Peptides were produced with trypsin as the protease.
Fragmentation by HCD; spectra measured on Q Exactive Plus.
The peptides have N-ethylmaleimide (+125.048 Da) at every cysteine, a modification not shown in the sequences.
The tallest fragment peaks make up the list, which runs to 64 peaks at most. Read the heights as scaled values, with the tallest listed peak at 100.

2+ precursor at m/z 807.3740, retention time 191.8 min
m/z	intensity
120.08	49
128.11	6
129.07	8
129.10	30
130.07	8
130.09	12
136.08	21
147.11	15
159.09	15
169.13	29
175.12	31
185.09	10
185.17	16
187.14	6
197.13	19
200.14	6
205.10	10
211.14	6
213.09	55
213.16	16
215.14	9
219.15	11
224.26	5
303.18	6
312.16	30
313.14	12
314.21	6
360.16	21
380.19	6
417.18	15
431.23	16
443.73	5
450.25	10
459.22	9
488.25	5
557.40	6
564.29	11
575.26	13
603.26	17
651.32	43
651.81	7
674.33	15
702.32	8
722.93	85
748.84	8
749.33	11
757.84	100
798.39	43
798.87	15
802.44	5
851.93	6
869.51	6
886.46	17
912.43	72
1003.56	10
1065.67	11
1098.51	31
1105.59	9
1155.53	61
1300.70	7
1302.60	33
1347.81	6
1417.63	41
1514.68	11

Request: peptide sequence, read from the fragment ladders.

The precursor m/z of 807.3740 at charge 2+ translates to a neutral mass of 1612.733 Da.

Start at 19.018 (water plus a proton) and follow the y series from the C-terminus:
y1 175.12: +156.10 = R
y2 303.18: +128.06 = Q
y3 450.25: +147.07 = F
y4 564.29: +114.04 = N
y5 651.32: +87.03 = S
y6 798.39: +147.07 = F
y7 912.43: +114.04 = N
y8 1098.51: +186.08 = W
y9 1155.53: +57.02 = G
y10 1302.60: +147.07 = F
y11 1417.63: +115.03 = D
y12 1514.68: +97.05 = P
Subtracting the last y ion from MH+: 99.06 = V

b ladder, read from the N-terminal end, beginning with a proton (1.007):
b2 197.13: +196.12 = a gap that may be P + V (this step gives no order)
b3 312.16: +115.03 = D
b4 459.22: +147.06 = F
b6 702.32: +243.10 = a gap that may be D + Q, or E + N, or G + W (this step gives no order)

matched_peptide = VPDFGWNFSNFQR; calculated_mass = 1612.742 Da.

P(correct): 0.90
Peak identities:
ion	m/z
y12 2+	757.84
y7	912.43
y9	1155.53
PD internal	213.09
immonium F	120.08
y6	798.39
y5	651.32
y11	1417.63
y10	1302.60
y1	175.12
y8	1098.51
b3	312.16
a2	169.13
PDF internal	360.16
b2	197.13
PDFGW internal	603.26
a4	431.23
precursor-NH3 2+	798.87
a6	674.33
immonium W	159.09
PDFG internal	417.18
y4	564.29
y12-NH3 2+	749.33
y12	1514.68
y3	450.25
PD-CO internal	185.09
FG internal	205.10
b4	459.22
y12-H2O 2+	748.84
b6	702.32
y10 2+	651.81
y2	303.18